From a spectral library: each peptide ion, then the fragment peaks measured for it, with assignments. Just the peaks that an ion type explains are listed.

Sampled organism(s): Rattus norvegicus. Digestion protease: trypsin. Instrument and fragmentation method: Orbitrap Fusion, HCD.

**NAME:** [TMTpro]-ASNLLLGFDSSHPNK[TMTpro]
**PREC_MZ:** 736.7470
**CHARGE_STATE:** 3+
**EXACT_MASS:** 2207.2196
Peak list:
120.08 (11.4) <immonium F>; 197.10 (3.7) <internal SH-28>; 225.10 (3.7) <internal SH>; 235.12 (3.7) <internal HP>; 305.21 (27.6) <whole tag>
315.17 (4.1) <internal SNL>; 331.71 (7.6) <y3^2+>; 348.26 (6.5) <a1>; 376.25 (15.2) <b1>; 400.24 (7.1) <y4^2+>
451.32 (69.2) <y1>; 463.28 (4.6) <b2>; 548.34 (3.7) <y2-17>; 565.36 (21.9) <y2>; 577.33 (28.6) <b3>
645.39 (3.3) <y3-17>; 662.42 (100.0) <y3>; 690.41 (46.9) <b4>; 775.50 (4.6) <a5>; 803.49 (35.8) <b5>
886.51 (3.4) <y5>; 916.58 (10.9) <b6>; 917.58 (11.1) <b6 isotope>; 973.60 (9.6) <b7>; 1120.67 (4.0) <b8>
1235.69 (4.5) <b9>; 1236.70 (5.7) <b9 isotope>; 1292.65 (5.2) <y9>
Confidence: 99%

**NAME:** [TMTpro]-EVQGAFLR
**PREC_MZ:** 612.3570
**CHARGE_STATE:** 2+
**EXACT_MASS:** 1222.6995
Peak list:
120.08 (30.0) <immonium F>; 158.09 (16.7) <y1-17>; 175.12 (100.0) <y1>; 257.12 (5.9) <internal QGA>; 271.18 (18.5) <y2-17>
285.16 (6.1) <internal VQG>; 288.20 (13.0) <y2>; 305.21 (24.2) <whole tag>; 406.26 (10.8) <a1>; 418.24 (9.2) <y3-17>
434.26 (31.2) <b1>; 435.27 (7.1) <y3>; 505.33 (10.8) <a2>; 533.33 (16.8) <b2>; 563.33 (10.1) <y5>
661.38 (8.1) <b3>; 691.39 (6.8) <y6>; 718.41 (22.6) <b4>; 761.45 (9.7) <a5>; 789.44 (32.8) <b5>
790.46 (37.4) <y7>; 936.51 (14.0) <b6>
Confidence: 99%

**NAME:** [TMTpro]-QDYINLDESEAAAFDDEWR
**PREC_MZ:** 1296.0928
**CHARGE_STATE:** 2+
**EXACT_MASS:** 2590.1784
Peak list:
136.08 (16.9) <immonium Y>; 158.09 (11.6) <y1-17>; 159.09 (14.7) <immonium W>; 175.12 (40.3) <y1>; 305.21 (56.5) <whole tag>
344.17 (18.9) <y2-17>; 361.20 (77.2) <y2>; 405.28 (11.5) <a1>; 433.27 (41.4) <b1>; 490.24 (55.7) <y3>
548.30 (100.0) <b2>; 605.27 (48.2) <y4>; 683.37 (19.1) <a3>; 711.36 (50.0) <b3>; 796.45 (7.5) <a4>
824.45 (21.2) <b4>; 867.36 (7.8) <y6>; 938.40 (8.9) <y7>; 938.49 (18.4) <b5>; 1009.44 (7.5) <y8>
1080.47 (12.3) <y9>; 1166.60 (8.3) <b7>; 1425.59 (12.7) <y12>
Confidence: 99%